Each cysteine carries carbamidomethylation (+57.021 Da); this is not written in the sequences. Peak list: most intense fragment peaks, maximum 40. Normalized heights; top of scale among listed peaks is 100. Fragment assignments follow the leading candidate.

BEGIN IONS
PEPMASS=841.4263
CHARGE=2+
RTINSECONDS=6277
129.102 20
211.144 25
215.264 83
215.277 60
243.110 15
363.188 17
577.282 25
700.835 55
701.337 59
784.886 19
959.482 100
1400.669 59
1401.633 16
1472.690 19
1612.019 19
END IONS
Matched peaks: 363.188: y3; 577.282: y5; 959.482: y8; 1400.669: y12; 700.835: y12++; 784.886: y14++; 211.144: b2; 129.102: y1-H2O; 701.337: y12++ isotope
Interpretation: IPAPENTPVWVDESK [90%]
Calculated monoisotopic mass: 1680.8359 Da | Observed mass: 1680.838 Da

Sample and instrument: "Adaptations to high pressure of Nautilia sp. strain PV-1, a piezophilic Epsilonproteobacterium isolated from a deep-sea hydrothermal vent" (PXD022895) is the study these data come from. Organism of origin: Nautilia sp. PV-1. Sample conditions: strain: PV-1; material: cells; genome: NZ_CP026530. Enzymatic digestion was performed using trypsin. Analysis was carried out on Q Exactive HF.